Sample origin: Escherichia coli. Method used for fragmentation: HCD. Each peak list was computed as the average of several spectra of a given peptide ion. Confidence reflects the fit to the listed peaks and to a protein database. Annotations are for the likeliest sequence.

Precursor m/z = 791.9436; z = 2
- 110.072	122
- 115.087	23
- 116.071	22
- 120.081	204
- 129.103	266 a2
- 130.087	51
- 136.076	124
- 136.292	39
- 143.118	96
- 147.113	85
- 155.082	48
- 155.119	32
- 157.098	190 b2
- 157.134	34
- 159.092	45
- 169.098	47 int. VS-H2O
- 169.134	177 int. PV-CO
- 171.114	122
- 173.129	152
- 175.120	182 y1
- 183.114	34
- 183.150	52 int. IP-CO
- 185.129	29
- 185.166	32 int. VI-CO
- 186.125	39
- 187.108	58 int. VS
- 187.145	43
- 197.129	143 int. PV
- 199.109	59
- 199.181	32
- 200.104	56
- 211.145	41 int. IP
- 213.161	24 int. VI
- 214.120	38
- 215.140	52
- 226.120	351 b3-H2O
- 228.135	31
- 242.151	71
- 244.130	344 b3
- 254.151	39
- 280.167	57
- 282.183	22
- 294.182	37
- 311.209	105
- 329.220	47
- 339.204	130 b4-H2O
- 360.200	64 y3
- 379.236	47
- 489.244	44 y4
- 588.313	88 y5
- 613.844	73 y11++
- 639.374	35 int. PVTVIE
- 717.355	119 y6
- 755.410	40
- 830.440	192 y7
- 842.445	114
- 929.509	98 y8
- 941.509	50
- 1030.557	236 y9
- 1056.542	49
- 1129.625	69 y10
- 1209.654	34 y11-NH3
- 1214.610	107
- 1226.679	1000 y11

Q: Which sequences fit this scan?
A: GVSIPVTVIEVEANR, probability 99%

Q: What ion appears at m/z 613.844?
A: m/z 613.844 is identified as y11++, representing the last 11 residues (PVTVIEVEANR), charge 2+.

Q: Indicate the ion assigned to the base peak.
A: That peak, m/z 1226.679, is y11: the last 11 residues (PVTVIEVEANR), charge 1+.

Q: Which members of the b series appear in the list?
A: b2 and b3.